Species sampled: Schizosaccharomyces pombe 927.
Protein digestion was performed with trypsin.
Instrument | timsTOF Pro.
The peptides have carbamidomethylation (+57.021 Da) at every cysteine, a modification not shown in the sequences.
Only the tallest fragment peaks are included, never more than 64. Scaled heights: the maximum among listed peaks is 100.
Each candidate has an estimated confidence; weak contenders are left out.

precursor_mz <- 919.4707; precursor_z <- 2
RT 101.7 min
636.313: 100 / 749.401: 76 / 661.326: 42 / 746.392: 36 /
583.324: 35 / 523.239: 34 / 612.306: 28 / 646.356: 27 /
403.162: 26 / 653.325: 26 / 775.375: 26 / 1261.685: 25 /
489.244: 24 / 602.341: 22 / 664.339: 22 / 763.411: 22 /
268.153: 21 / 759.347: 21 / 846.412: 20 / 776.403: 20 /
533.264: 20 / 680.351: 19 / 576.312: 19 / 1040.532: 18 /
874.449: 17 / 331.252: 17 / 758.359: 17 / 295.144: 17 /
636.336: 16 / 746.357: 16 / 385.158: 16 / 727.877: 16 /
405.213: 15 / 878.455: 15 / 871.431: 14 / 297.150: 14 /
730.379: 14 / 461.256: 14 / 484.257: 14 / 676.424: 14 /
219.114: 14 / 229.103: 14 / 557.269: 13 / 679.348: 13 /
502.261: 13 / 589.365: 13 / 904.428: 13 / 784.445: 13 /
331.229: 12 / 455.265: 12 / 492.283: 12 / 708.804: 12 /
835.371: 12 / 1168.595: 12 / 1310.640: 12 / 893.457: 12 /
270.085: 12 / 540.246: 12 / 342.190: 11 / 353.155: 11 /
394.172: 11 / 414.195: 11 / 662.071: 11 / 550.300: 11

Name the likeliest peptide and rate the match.
  FFPMLIQYQLQNQPA | 0.99

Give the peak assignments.
636.313 (b5), 749.401 (b6), 746.392 (int(PMLIQY)), 583.324 (int(PMLIQ)), 523.239 (b4), 653.325 (y6-NH3), 1040.532 (b8), 295.144 (b2), 405.213 (int(IQY)), 557.269 (y5), 1168.595 (b9), 540.246 (y5-NH3)

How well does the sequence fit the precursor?
Calculated m/z: 919.4689; error: +1.9 ppm.